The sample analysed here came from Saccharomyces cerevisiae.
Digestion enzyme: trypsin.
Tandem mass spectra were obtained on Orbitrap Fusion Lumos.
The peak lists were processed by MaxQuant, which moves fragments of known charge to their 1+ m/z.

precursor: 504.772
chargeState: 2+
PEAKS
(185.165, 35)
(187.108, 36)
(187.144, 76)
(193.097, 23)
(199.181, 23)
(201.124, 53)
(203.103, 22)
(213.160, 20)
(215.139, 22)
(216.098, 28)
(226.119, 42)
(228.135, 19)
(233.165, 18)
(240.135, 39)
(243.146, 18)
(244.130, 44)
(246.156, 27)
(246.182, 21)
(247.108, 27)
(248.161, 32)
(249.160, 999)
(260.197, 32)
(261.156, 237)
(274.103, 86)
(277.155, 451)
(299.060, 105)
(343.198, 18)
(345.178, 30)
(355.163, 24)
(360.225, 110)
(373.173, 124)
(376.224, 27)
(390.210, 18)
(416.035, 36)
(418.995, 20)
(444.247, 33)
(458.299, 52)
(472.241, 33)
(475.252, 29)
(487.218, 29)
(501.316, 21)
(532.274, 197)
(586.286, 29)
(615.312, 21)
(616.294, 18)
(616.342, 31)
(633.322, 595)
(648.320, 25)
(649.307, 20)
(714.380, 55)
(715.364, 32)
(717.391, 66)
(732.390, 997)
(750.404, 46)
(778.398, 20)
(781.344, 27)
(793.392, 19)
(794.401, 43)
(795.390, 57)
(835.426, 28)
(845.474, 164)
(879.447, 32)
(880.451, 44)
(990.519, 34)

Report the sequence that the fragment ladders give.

The precursor is at m/z 504.772, its charge is 2+, and its neutral mass is 1007.529 Da.

y series read C-terminus first; origin at water plus a proton (19.018):
y2 261.156: +242.138 = a mass that would fit E + L/I, or K + N
y3 360.225: +99.069 = V
y4 475.252: +115.027 = D
y5 532.274: +57.022 = G
y6 633.322: +101.048 = T
y7 732.390: +99.068 = V
y8 845.474: +113.084 = L/I
What remains between the final y ion and the whole peptide (MH+)? 163.06 = Y

The b series is read from the N-terminus and starts from a proton (1.007):
b2 277.155: +276.148 = a mass that would fit L/I + Y
b3 376.224: +99.069 = V

Sequence with mass gaps: YLVTGDV{242.138}. Any L could be I.

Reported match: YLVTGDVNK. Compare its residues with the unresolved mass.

Gap 242.138 -> NK (242.138)
The whole peptide comes to 1007.529 Da, against 1007.529 measured.

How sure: very strong, 99%
Fragment assignments:
int. LV-CO: 185.165
int. VT: 201.124
int. LV: 213.160
y2-H2O: 243.146
y2-NH3: 244.130
a2: 249.160
y2: 261.156
int. TGD: 274.103
b2: 277.155
y3-NH3: 343.198
y3: 360.225
int. VTGD: 373.173
b3: 376.224
y4: 475.252
y5: 532.274
y6-H2O: 615.312
y6-NH3: 616.294
y6: 633.322
y7-H2O: 714.380
y7-NH3: 715.364
y7: 732.390
y8: 845.474